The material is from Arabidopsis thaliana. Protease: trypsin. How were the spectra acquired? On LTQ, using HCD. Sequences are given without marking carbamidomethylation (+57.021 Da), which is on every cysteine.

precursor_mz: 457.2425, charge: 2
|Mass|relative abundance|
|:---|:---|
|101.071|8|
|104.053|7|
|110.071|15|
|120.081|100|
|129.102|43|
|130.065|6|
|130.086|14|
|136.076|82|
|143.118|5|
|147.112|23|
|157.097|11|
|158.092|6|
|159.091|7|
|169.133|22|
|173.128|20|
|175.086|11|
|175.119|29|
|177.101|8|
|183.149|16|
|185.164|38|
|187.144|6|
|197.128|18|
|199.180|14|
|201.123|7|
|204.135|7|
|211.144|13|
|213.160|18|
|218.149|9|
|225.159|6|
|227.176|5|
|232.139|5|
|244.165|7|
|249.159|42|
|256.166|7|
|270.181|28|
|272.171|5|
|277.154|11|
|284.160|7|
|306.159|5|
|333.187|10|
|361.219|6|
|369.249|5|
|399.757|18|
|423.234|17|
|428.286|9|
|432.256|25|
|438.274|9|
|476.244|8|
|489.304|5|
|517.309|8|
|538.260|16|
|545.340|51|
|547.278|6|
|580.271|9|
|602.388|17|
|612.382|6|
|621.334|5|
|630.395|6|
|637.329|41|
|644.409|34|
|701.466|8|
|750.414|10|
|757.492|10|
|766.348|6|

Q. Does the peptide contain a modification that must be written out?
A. No reportable modification.

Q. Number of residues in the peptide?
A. It contains 7 residues.

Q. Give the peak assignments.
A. 120.081 = imm(F), 136.076 = imm(Y), 249.159 = a2, 637.329 = y5, 175.119 = y1, 423.234 = y3, 538.260 = y4, 277.154 = b2, 750.414 = y6, 158.092 = y1-NH3

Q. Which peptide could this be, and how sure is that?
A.
1) YLVDFTR: 98%

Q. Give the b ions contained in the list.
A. b2.

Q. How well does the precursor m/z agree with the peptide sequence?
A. Error in ppm: -0.1 (calculated m/z 457.2425).